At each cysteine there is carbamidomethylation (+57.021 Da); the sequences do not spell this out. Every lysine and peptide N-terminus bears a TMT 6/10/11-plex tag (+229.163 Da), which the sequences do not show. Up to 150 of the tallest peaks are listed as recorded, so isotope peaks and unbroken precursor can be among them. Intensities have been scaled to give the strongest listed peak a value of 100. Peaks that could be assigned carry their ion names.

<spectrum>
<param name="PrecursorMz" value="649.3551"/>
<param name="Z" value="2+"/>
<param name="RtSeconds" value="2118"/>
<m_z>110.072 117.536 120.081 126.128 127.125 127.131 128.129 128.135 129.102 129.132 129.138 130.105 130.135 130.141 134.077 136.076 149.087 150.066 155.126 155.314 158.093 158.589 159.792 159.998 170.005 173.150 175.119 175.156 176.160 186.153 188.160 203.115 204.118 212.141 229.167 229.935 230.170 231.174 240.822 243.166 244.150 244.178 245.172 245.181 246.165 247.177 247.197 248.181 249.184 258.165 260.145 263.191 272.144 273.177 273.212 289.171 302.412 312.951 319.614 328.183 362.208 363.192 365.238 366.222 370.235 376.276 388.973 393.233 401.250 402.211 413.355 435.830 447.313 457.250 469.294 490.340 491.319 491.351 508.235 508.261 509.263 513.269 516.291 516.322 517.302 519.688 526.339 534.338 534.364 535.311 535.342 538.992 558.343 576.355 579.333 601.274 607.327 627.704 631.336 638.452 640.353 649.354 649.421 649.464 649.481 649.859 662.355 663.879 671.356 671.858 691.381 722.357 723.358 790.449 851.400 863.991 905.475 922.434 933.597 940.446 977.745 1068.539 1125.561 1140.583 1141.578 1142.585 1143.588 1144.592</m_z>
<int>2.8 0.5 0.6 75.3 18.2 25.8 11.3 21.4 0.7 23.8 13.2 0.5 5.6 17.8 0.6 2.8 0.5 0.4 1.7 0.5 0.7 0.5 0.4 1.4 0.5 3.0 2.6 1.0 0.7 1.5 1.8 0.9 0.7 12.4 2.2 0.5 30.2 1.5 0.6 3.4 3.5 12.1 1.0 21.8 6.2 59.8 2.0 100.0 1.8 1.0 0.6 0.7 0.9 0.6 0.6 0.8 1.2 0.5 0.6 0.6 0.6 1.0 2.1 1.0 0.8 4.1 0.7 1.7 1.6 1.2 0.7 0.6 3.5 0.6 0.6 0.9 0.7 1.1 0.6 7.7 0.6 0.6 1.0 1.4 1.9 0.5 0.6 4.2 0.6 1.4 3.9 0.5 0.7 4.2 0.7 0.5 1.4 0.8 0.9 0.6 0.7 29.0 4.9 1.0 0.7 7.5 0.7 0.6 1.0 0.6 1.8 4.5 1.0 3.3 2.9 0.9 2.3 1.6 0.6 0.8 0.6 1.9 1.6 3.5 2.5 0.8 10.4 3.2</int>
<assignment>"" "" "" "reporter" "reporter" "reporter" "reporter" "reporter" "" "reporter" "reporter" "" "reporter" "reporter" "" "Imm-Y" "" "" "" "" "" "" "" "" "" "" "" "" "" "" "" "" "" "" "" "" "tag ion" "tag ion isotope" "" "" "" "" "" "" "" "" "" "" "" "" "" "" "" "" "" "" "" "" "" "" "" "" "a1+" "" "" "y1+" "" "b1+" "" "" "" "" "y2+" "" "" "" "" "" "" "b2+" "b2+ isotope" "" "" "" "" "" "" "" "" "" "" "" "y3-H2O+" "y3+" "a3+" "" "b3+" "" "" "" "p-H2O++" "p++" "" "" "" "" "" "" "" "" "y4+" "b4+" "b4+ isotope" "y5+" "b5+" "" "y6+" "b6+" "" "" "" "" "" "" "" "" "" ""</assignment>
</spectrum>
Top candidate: YDVDEAK
Confidence: 0.90
Close rivals: none in contention
PTMs: only the fixed ones; Formula: C52[13C]8H94N10[15N]2O19; Precursor error: -0.8 ppm; Share of listed intensity explained: 49%; Bond coverage: 6 of 6; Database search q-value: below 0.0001; Precursor neutral mass: 1296.696 Da; Residues the ladder does not order: none

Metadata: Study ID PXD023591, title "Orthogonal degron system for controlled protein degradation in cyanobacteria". The sample analysed here came from Synechococcus elongatus PCC 7942 = FACHB-805. The study installs and optimizes an orthogonal degron system for inducible, controlled protein degradation in the cyanobacterium Synechococcus elongatus PCC 7942. Proteome-wide effects were assessed by TMT-labelled quantitative proteomics comparing uninduced cultures with cultures induced for 2 h and 4 h, three replicates each, all multiplexed in one run. The sample: strain: PCC 7942; method: TMT labelling, nanoLC-MS/MS Q Exactive HF-X, HCD DDA; mixed conditions: uninduced, 2 h induced, 4 h induced degron system (3 replicates each). Enzyme: trypsin.